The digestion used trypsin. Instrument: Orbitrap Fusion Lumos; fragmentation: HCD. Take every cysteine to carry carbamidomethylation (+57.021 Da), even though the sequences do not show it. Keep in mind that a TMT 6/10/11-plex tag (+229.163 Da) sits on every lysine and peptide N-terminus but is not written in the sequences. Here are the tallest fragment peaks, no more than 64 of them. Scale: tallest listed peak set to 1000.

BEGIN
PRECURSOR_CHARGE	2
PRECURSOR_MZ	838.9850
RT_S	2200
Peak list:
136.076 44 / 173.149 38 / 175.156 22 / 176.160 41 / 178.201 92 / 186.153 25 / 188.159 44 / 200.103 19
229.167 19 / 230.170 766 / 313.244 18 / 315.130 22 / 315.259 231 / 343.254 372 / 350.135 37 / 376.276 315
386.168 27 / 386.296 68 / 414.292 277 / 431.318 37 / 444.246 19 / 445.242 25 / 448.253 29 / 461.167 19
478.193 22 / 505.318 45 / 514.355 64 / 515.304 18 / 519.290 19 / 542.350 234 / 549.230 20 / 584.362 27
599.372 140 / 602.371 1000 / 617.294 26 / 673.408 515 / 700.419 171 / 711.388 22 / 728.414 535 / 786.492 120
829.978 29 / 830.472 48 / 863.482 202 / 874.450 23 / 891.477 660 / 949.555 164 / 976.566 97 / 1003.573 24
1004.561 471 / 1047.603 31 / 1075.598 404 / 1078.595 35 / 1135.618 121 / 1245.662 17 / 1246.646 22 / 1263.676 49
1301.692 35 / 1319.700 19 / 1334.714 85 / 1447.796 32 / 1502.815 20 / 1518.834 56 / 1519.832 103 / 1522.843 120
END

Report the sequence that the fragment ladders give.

A precursor at m/z 838.9850 with charge 2+ means a neutral mass of 1675.955 Da.

y ions in order from the C-terminus, measured from water plus a proton (19.018):
y1 376.276: +357.258 = K(+229.16)
y2 505.318: +129.042 = E
y3 602.371: +97.053 = P
y4 673.408: +71.037 = A
y5 786.492: +113.084 = L/I
y6 949.555: +163.063 = Y
y7 1078.595: +129.040 = E
y8 1135.618: +57.023 = G
y9 1263.676: +128.058 = Q
y10 1334.714: +71.038 = A
Gap from the last y ion to MH+: 342.25 = L/I with the terminal +229.16

The b ladder begins at 1.007 (a proton) and is read from the N-terminus:
b1 343.254: +342.247 = L/I with the terminal +229.16
b2 414.292: +71.038 = A
b3 542.350: +128.058 = Q
b4 599.372: +57.022 = G
b5 728.414: +129.042 = E
b6 891.477: +163.063 = Y
b7 1004.561: +113.084 = L/I
b8 1075.598: +71.037 = A
b10 1301.692: +226.094 = a gap (could be E + P, in either order)
Spacing between the final b ion and MH+ minus water: 357.26 = K(+229.16)

Result: LAQGEYIAPEK, 1675.955 Da (calculated). Note that the steps do not separate L from I.

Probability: 99%
Interpreted peaks:
Imm-Y 136.076
int(AQ) 200.103
cleaved tag 230.170
int(QGE) 315.130
a1 315.259
b1 343.254
int(GEY) 350.135
y1 376.276
int(AQGE) 386.168
a2 386.296
b2 414.292
int(YIAP) 445.242
int(QGEY) 478.193
y2 505.318
a3 514.355
b3 542.350
y3-H2O 584.362
b4 599.372
y3 602.371
y4 673.408
a5 700.419
b5-NH3 711.388
b5 728.414
y5 786.492
parent-H2O 2+ 829.978
parent-NH3 2+ 830.472
a6 863.482
b6-NH3 874.450
b6 891.477
y6 949.555
a7 976.566
b7 1004.561
a8 1047.603
b8 1075.598
y7 1078.595
y8 1135.618
y9-H2O 1245.662
y9-NH3 1246.646
y9 1263.676
b10 1301.692
y10 1334.714